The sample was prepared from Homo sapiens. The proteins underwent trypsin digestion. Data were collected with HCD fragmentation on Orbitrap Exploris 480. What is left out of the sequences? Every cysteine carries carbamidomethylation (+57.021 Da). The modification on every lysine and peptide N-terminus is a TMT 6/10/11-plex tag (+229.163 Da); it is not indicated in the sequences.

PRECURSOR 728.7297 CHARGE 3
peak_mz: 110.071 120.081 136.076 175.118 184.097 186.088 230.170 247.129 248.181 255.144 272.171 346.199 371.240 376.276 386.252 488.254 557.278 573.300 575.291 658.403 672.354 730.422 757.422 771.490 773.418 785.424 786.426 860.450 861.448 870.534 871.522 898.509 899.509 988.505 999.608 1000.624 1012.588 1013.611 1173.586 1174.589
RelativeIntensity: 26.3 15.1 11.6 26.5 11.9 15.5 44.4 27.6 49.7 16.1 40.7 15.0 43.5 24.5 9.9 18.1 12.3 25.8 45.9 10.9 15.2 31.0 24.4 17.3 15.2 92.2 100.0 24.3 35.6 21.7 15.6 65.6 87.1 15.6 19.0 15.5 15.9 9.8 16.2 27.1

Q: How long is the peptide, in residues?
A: The peptide is 18 residues long.

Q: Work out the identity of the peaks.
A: y1 175.118; y2 272.171; y3 371.240; y5 573.300; y7 773.418; y8 860.450; y9 988.505; y11 1173.586; b2 488.254; b3 575.291; b5 785.424; b6 898.509; y2-NH3 255.144; b3-H2O 557.278; int GQ 186.088; cleaved tag 230.170

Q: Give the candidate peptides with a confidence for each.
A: EESPLLIGQQSTVSDVPR [99%]

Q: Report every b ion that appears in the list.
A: b2, b3, b5 and b6.

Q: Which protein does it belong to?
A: Fibronectin (FN1, P02751), residues 1526 to 1543.